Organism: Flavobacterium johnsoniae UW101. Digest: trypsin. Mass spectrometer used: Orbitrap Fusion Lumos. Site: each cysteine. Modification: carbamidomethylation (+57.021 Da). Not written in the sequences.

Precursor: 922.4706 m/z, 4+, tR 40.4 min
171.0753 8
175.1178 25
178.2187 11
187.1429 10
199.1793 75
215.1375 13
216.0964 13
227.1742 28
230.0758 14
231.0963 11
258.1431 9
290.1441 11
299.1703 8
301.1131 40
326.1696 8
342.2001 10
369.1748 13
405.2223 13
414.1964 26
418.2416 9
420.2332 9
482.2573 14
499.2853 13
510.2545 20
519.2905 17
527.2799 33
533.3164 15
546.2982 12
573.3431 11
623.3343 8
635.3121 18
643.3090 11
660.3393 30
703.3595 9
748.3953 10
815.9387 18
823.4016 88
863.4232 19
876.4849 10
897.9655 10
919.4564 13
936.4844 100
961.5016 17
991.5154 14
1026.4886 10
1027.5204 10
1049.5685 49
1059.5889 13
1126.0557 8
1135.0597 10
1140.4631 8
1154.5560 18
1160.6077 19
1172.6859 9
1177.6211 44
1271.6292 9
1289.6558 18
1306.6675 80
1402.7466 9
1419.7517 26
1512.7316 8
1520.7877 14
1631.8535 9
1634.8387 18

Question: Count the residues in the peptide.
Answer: 31 residues long.

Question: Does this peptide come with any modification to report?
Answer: The answer is no.

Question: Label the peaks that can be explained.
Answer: 175.12 y1 +R | 290.14 y2 +D | 418.24 y3 +K | 546.30 y4 +Q | 660.34 y5 +N | 823.40 y6 +Y | 936.48 y7 +L | 1049.57 y8 +I | 1177.62 y9 +Q | 1306.67 y10 +E | 1419.75 y11 +I | 1520.79 y12 +T | 1634.84 y13 +N | 227.17 b2 +LL | 342.20 b3 +D | 527.28 b5 +NA | 1059.59 b10 | 815.94 b15^2 | 961.50 b17^2 +YQ | 643.31 y5-NH3 | 919.46 y7-NH3 | 1160.61 y9-NH3 | 510.25 b5-NH3 | 623.33 b6-NH3 | 1126.06 b20-NH3^2 | 199.18 a2 | 499.29 a5 | 187.14 internal IT-CO | 215.14 internal IT | 216.10 internal NT | 230.08 internal DN | 231.10 internal TE | 299.17 internal NAI | 301.11 internal DNA | 405.22 internal PGHI | 414.20 internal LDNA | 420.23 internal KPGH | 635.31 internal PGHITE

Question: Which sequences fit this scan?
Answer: LLDNAIKPGHITEIDYQMNTIEQILYNQKDR
ID confidence: confident

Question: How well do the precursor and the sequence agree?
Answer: The error is -6.5 ppm relative to the theoretical m/z of 922.4766.

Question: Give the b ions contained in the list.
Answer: b2, b3, b5, b10, b15 and b17.

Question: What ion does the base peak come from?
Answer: It is y7 at m/z 936.4844: the last 7 residues (LYNQKDR), charge 1+.

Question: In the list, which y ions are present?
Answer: y1, y2, y3, y4, y5, y6, y7, y8, y9, y10, y11, y12 and y13.